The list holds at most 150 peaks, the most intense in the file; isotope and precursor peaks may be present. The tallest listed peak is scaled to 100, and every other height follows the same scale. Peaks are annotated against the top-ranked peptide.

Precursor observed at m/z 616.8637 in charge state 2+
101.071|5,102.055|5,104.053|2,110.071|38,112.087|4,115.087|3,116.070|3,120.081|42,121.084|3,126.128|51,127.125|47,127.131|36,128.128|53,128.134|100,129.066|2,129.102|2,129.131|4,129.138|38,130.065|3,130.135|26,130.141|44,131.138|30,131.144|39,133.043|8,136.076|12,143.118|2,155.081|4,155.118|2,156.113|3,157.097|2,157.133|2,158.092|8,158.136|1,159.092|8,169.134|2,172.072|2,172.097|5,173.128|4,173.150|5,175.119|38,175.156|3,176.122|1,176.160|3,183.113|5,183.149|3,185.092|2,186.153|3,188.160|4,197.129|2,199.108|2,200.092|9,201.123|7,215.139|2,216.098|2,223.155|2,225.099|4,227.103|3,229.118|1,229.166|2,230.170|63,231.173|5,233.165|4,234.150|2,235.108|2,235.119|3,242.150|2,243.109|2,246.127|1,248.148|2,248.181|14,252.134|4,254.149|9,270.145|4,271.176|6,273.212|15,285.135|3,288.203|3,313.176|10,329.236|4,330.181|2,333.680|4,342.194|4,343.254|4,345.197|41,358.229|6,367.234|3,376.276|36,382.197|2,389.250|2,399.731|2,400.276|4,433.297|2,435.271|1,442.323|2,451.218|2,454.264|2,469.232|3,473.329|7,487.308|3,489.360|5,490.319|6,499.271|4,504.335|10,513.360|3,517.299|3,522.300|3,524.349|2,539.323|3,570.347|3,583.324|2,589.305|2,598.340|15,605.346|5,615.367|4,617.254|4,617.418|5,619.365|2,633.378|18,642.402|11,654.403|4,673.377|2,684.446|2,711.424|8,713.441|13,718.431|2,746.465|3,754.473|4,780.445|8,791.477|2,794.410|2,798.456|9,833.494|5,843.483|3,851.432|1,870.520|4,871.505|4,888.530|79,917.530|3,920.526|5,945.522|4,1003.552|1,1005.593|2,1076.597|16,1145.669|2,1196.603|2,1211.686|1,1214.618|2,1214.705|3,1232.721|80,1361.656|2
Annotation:
- 112.087: R-NH3 immonium
- 120.081: F immonium
- 121.084: F immonium M+1
- 126.128: reporter
- 127.125: reporter
- 127.131: reporter
- 128.128: reporter
- 128.134: reporter
- 129.131: reporter
- 129.138: reporter
- 130.135: reporter
- 130.141: reporter
- 131.138: reporter
- 131.144: reporter
- 158.092: y1-NH3+
- 175.119: y1+
- 176.122: y1+ M+1
- 230.170: intact tag
- 231.173: intact tag M+1
- 254.149: internal-PGV
- 271.176: y2-NH3+
- 288.203: y2+
- 345.197: b1+
- 367.234: internal-PGVL
- 435.271: y3+
- 454.264: internal-PGVLS
- 499.271: b3+
- 522.300: y4+
- 570.347: a4+
- 598.340: b4+
- 711.424: b5+
- 780.445: b6-H2O+
- 791.477: y7+
- 798.456: b6+
- 870.520: y8-H2O+
- 871.505: y8-NH3+
- 888.530: y8+
- 917.530: a7+
- 945.522: b7+
- 1232.721: precursor+
Possible sequences:
  (tmt)-DPGVLSFLR (0.99)
Modifications: a TMT 6/10/11-plex tag on the N-terminus
Monoisotopic mass: 1231.7128 Da
Explained intensity: 65%
Bonds covered: 8 of 8
Species: Homo sapiens
Neutral mass: 1231.713 Da
Order not fixed by the main ion series: none

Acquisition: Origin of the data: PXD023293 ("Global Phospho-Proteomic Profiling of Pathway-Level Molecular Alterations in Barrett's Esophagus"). Material from Homo sapiens was analysed. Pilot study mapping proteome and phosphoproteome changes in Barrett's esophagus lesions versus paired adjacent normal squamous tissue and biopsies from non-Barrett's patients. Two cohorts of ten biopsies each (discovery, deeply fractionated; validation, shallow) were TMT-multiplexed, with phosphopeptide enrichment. Recorded for this sample: material: esophageal biopsy; multiplexed: Barrett's esophagus, paired adjacent normal and non-Barrett's control biopsies. The proteins were cleaved with trypsin. Tandem mass spectra were obtained on Q Exactive HF-X. The peak lists were processed by MaxQuant, which moves fragments of known charge to their 1+ m/z.